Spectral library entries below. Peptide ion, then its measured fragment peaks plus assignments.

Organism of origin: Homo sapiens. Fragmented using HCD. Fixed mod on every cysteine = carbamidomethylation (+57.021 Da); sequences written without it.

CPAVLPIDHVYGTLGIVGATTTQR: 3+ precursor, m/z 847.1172
(175.1193 7) y_1
(258.0910 6) b_2
(268.1657 29) int. PAV
(329.1278 12) b_3
(352.1619 4) int. DHV
(353.2545 5)
(381.2498 8) int. PAVL
(397.1914 5)
(400.2008 5) a_4
(404.2270 4) y_3
(428.1967 18) b_4
(463.2315 10) int. PIDH
(505.2728 8) y_4
(513.2842 5) a_5
(534.3063 4)
(541.2797 10) b_5
(562.2990 15) int. PIDHV
(606.3222 14) y_5
(675.3858 7)
(677.3578 18) y_6
(717.3710 5)
(725.3635 7) int. PIDHVY
(734.3795 100) y_7
(833.4491 59) y_8
(865.4244 7)
(883.4308 5)
(946.5359 10) y_9
(978.5088 6)
(996.5173 7)
(1000.0357 6) y_19^2
(1003.5557 40) y_10
(1053.5388 11)
(1116.6479 7) y_11
(1166.6237 10)
(1265.6708 7)
(1274.7070 12) y_13
(1308.6357 6)
(1437.7710 18) y_14
(1536.8369 6) y_15
(1593.8170 5) b_15
Estimated probability: 99%

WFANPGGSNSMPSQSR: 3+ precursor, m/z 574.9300
(120.0815 21) immonium F
(129.1028 13)
(159.0923 21) immonium W
(175.1200 18) y_1
(219.1499 17)
(240.1347 12)
(247.1460 10)
(287.6520 48) y_5^2
(288.2042 21)
(289.1357 16)
(306.1612 41) a_2
(334.1570 26) b_2
(405.1943 11) b_3
(413.1797 18) int. PGGSN
(477.2449 37) y_4
(482.2005 25)
(483.1926 11)
(492.2011 10)
(500.2128 32) int. PGGSNS
(519.2364 28) b_4
(545.3068 100)
(556.2869 16) y_5-18
(557.2714 20) y_5-17
(594.2671 9) y_12-17^2
(602.7691 11) y_12^2
(635.2923 9)
(674.3747 13)
(676.3465 81)
(685.2864 14)
(705.3369 28) y_6
(792.3690 22) y_7
(817.3638 10) b_8
(889.4672 14)
(890.4708 31)
(931.4128 24) b_9
(949.4250 16)
(1000.4287 14) b_10-18
(1001.4228 16) b_10-17
(1018.4412 17) b_10
(1048.4989 9)
Estimated probability: 99%